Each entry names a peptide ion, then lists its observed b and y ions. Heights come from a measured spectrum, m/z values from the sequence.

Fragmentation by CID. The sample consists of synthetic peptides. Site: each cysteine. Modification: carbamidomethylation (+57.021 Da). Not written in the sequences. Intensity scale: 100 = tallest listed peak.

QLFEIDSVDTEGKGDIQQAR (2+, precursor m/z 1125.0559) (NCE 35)
374.215 [6] y(3) | 502.273 [23] y(4) | 518.261 [6] b(4) |
601.810 [6] y(11)^2 | 615.357 [100] y(5) | 631.345 [6] b(5) |
730.384 [19] y(6) | 731.857 [3] b(13)^2 | 746.372 [19] b(6) |
752.374 [65] y(14)^2 | 760.367 [3] b(14)^2 | 787.406 [77] y(7) |
809.887 [13] y(15)^2 | 817.881 [10] b(15)^2 | 833.404 [6] b(7) |
866.429 [35] y(16)^2 | 915.501 [32] y(8) | 930.950 [23] y(17)^2 |
932.472 [10] b(8) | 938.452 [6] b(17)^2 | 972.522 [94] y(9) |
1004.485 [32] y(18)^2 | 1047.499 [19] b(9) | 1061.027 [13] y(19)^2 |
1101.565 [32] y(10) | 1202.612 [100] y(11) | 1277.590 [6] b(11) |
1317.639 [71] y(12) | 1334.611 [10] b(12) | 1416.708 [10] y(13) |
1462.706 [10] b(13) | 1503.740 [71] y(14) | 1618.767 [42] y(15) |
1634.754 [13] b(15) | 1731.851 [6] y(16) | 1860.893 [6] y(17)

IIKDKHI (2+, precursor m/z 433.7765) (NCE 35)
227.175 [1] b(2) | 269.161 [2] y(2) | 320.692 [3] y(5)^2 |
355.270 [8] b(3) | 368.229 [100] b(6)^2 | 377.235 [64] y(6)^2 |
397.256 [2] y(3) | 470.297 [2] b(4) | 512.283 [1] y(4) |
598.392 [2] b(5) | 640.378 [5] y(5) | 735.451 [6] b(6) |
753.462 [11] y(6)

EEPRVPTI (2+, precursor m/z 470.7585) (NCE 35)
233.150 [4] y(2) | 259.092 [25] b(2) | 330.202 [100] y(3) |
341.716 [51] y(6)^2 | 354.687 [1] b(6)^2 | 356.145 [3] b(3) |
405.211 [17] b(7)^2 | 406.237 [48] y(7)^2 | 429.271 [24] y(4) |
512.246 [3] b(4) | 585.372 [4] y(5) | 611.315 [10] b(5) |
682.425 [72] y(6) | 809.415 [10] b(7)

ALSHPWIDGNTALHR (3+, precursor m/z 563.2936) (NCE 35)
175.119 [4] y(1) | 185.128 [4] b(2) | 213.135 [1] y(3)^2 |
248.653 [2] y(4)^2 | 272.160 [2] b(3) | 299.177 [7] y(5)^2 |
312.178 [14] y(2) | 356.198 [2] y(6)^2 | 384.709 [25] y(7)^2 |
403.221 [1] b(7)^2 | 409.219 [17] b(4) | 425.262 [47] y(3) |
442.223 [7] y(8)^2 | 460.735 [5] b(8)^2 | 489.246 [5] b(9)^2 |
496.299 [67] y(4) | 498.765 [2] y(9)^2 | 506.272 [2] b(5) |
546.267 [10] b(10)^2 | 591.804 [4] y(10)^2 | 597.347 [45] y(5) |
632.309 [8] b(12)^2 | 640.331 [100] y(11)^2 | 692.352 [11] b(6) |
708.860 [14] y(12)^2 | 711.390 [5] y(6) | 752.376 [70] y(13)^2 |
757.381 [12] b(14)^2 | 768.411 [10] y(7) | 805.436 [14] b(7) |
808.918 [2] y(14)^2 | 883.438 [8] y(8) | 920.462 [28] b(8) |
977.484 [6] b(9) | 996.522 [4] y(9) | 1091.527 [8] b(10) |
1192.575 [1] b(11) | 1263.612 [1] b(12) | 1279.654 [2] y(11)

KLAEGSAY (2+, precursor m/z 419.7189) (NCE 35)
182.081 [51] y(1) | 221.637 [2] b(4)^2 | 242.186 [5] b(2) |
253.118 [11] y(2) | 313.223 [9] b(3) | 329.182 [4] b(7)^2 |
340.150 [2] y(3) | 397.172 [25] y(4) | 442.266 [17] b(4) |
499.287 [3] b(5) | 526.214 [11] y(5) | 586.320 [14] b(6) |
597.251 [7] y(6) | 657.357 [100] b(7)

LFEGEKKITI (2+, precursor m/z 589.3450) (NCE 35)
233.150 [54] y(2) | 261.160 [21] b(2) | 346.234 [2] y(3) |
390.202 [5] b(3) | 394.747 [5] y(7)^2 | 416.732 [2] b(7)^2 |
447.224 [1] b(4) | 459.269 [31] y(8)^2 | 473.274 [9] b(8)^2 |
474.329 [8] y(4) | 523.798 [48] b(9)^2 | 532.803 [100] y(9)^2 |
576.266 [5] b(5) | 602.424 [13] y(5) | 704.361 [2] b(6) |
731.466 [3] y(6) | 788.488 [31] y(7) | 832.456 [11] b(7) |
917.530 [27] y(8) | 945.540 [28] b(8) | 1046.588 [3] b(9) |
1064.599 [3] y(9)

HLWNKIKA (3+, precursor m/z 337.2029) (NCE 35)
218.150 [2] y(2) | 219.118 [1] b(3)^2 | 230.168 [2] y(4)^2 |
251.150 [9] b(2) | 331.234 [100] y(3) | 380.229 [5] y(6)^2 |
396.729 [3] b(6)^2 | 437.230 [12] b(3) | 459.329 [4] y(4) |
460.777 [13] b(7)^2 | 551.273 [3] b(4) | 573.372 [1] y(5)

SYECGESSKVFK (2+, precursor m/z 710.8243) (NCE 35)
251.103 [26] b(2) | 294.181 [35] y(2) | 348.208 [1] y(6)^2 |
380.145 [14] b(3) | 393.250 [19] y(3) | 441.240 [3] y(8)^2 |
521.345 [50] y(4) | 540.176 [8] b(4) | 564.237 [2] b(10)^2 |
585.777 [81] y(10)^2 | 597.197 [4] b(5) | 608.377 [21] y(5) |
637.772 [3] b(11)^2 | 667.308 [19] y(11)^2 | 695.409 [57] y(6) |
726.240 [8] b(6) | 813.272 [5] b(7) | 824.451 [18] y(7) |
881.473 [100] y(8) | 900.304 [5] b(8) | 1028.399 [10] b(9) |
1041.503 [93] y(9) | 1127.467 [54] b(10) | 1170.546 [45] y(10) |
1274.536 [34] b(11)

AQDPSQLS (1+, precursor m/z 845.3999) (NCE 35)
499.215 [2] b(5) | 531.277 [24] y(5) | 627.273 [21] b(6) |
646.304 [14] y(6) | 740.357 [100] b(7)